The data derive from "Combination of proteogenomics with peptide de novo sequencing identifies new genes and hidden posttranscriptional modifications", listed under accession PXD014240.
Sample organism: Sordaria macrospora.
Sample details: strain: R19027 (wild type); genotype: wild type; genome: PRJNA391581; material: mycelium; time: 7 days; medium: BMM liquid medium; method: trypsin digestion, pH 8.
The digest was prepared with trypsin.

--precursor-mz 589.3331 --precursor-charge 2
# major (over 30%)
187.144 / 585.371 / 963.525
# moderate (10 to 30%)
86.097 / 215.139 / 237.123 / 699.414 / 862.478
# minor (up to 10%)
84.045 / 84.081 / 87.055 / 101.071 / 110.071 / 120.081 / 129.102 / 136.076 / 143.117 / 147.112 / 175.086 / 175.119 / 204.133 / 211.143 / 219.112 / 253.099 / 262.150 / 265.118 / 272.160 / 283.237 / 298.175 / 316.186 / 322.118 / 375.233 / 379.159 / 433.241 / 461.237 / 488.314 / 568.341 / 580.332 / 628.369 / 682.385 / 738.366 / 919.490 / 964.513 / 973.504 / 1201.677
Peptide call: TITYNPLLSR, almost certain, 99%
Chemical formula: C53H88N14O16; Calculated monoisotopic mass: 1176.6503 Da; Precursor error: +1.2 ppm; Explained intensity: 89%; Backbone bonds with an ion: 8 of 9; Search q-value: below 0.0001; Neutral mass: 1176.652 Da
Fragment matches: 175.12: y1+; 262.15: y2+; 375.23: y3+; 488.31: y4+; 585.37: y5+; 699.41: y6+; 862.48: y7+; 963.53: y8+; 215.14: b2+; 316.19: b3+; 568.34: y5-NH3+; 682.39: y6-NH3+; 298.18: b3-H2O+; 461.24: b4-H2O+; 187.14: a2+; 580.33: p-H2O++; 211.14: int PL; 237.12: int TY-CO; 265.12: int TY; 379.16: int TYN; 86.10: imm. L/I; 87.06: imm. N; 136.08: imm. Y